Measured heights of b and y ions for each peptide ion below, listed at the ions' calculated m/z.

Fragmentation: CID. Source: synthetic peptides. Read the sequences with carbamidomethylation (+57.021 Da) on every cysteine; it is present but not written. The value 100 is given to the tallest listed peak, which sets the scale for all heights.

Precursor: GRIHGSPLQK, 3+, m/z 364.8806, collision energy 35
138.0893	1	y2(2+)
147.1128	6	y1
164.1106	1	b3(2+)
214.1299	1	b2
232.6400	11	b4(2+)
243.1577	6	y4(2+)
261.1508	9	b5(2+)
275.1714	2	y2
286.6738	5	y5(2+)
304.6668	21	b6(2+)
315.1845	2	y6(2+)
327.2139	1	b3
353.1932	100	b7(2+)
388.2554	3	y3
409.7352	11	b8(2+)
440.2560	2	y8(2+)
464.2728	7	b4
473.7645	19	b9(2+)
485.3082	14	y4
518.3065	2	y9(2+)
521.2943	2	b5
572.3402	2	y5
608.3263	4	b6
629.3617	4	y6
766.4206	1	y7
818.4631	1	b8

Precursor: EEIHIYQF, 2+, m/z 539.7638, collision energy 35
166.0863	40	y1
255.1214	1	b4(2+)
259.0925	5	b2
294.1448	26	y2
354.1792	4	y5(2+)
372.1765	1	b3
457.2082	100	y3
457.2243	100	b7(2+)
475.2425	1	y7(2+)
509.2354	7	b4
570.2922	4	y4
622.3195	10	b5
707.3511	4	y5
785.3828	29	b6
820.4352	4	y6
913.4414	72	b7
949.4778	1	y7

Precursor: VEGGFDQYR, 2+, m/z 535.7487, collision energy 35
175.1190	1	y1
229.1183	24	b2
286.1397	3	b3
291.1375	1	y4(2+)
338.1823	6	y2
343.1612	2	b4
364.6718	1	y5(2+)
393.1825	1	y6(2+)
421.6932	4	y7(2+)
466.2408	4	y3
486.2145	7	y8(2+)
490.2296	4	b5
581.2678	12	y4
605.2566	3	b6
728.3362	6	y5
733.3151	2	b7
785.3577	6	y6
842.3792	100	y7
896.3785	2	b8
971.4218	5	y8

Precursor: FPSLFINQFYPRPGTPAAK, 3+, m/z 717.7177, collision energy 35
218.1499	1	y2
244.1474	1	y5(2+)
245.1284	6	b2
289.1870	1	y3
321.1845	1	y7(2+)
332.1605	5	b3
386.2398	4	y4
399.2350	4	y8(2+)
445.2445	8	b4
447.7614	16	y9(2+)
487.2875	1	y5
529.2931	20	y10(2+)
544.3090	1	y6
592.3130	6	b5
602.8273	14	y11(2+)
641.3617	5	y7
666.8566	12	y12(2+)
705.3970	6	b6
723.8781	14	y13(2+)
755.8957	1	b12(2+)
780.4201	100	y14(2+)
797.4628	1	y8
804.4221	1	b13(2+)
819.4399	2	b7
832.9328	2	b14(2+)
894.5156	18	y9
931.9830	2	b16(2+)
947.4985	3	b8
1003.0201	17	b18(2+)
1057.5789	6	y10
1094.5669	3	b9
1204.6473	4	y11
1257.6302	2	b10
1332.7059	1	y12
1354.6830	1	b11
1446.7488	1	y13
1510.7842	1	b12
1559.8329	1	y14
1819.9854	1	y16

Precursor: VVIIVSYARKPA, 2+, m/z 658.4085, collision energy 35
187.1077	5	y2
199.1441	12	b2
312.2282	37	b3
315.2027	7	y3
353.2057	2	y6(2+)
396.7218	3	y7(2+)
425.3122	30	b4
446.2560	14	y8(2+)
471.3038	12	y4
501.3108	2	b9(2+)
502.7980	30	y9(2+)
524.3807	15	b5
542.3409	29	y5
559.3400	74	y10(2+)
608.8743	16	y11(2+)
611.4127	7	b6
613.8846	50	b11(2+)
705.4042	41	y6
774.4760	4	b7
792.4363	100	y7
845.5131	3	b8
891.5047	79	y8
1001.6143	17	b9
1004.5887	28	y9
1117.6729	12	y10
1129.7092	58	b10
1216.7412	1	y11
1226.7620	1	b11

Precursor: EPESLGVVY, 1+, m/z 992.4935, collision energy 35
281.1496	1	y2
356.1452	2	b3
380.2180	1	y3
437.2395	1	y4
443.1772	1	b4
550.3235	7	y5
556.2613	8	b5
613.2828	12	b6
637.3555	5	y6
712.3512	91	b7
766.3981	5	y7
811.4196	100	b8
863.4509	1	y8

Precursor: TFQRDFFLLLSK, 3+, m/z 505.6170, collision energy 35
147.1128	1	y1
174.1181	1	y3(2+)
234.1448	12	y2
249.1234	35	b2
267.1452	3	b4(2+)
287.2021	10	y5(2+)
324.6586	9	b5(2+)
347.2289	40	y3
360.7364	21	y6(2+)
377.1819	3	b3
398.1928	1	b6(2+)
434.2706	5	y7(2+)
460.3130	84	y4
471.7271	31	b7(2+)
491.7840	5	y8(2+)
528.2691	26	b8(2+)
533.2831	5	b4
569.8346	34	y9(2+)
573.3970	100	y5
584.8111	17	b9(2+)
641.3531	12	b10(2+)
648.3100	11	b5
684.8691	6	b11(2+)
707.3981	37	y11(2+)
720.4655	60	y6
795.3784	24	b6
867.5339	5	y7
942.4468	16	b7
982.5608	2	y8
1055.5309	6	b8
1138.6619	1	y9
1168.6150	1	b9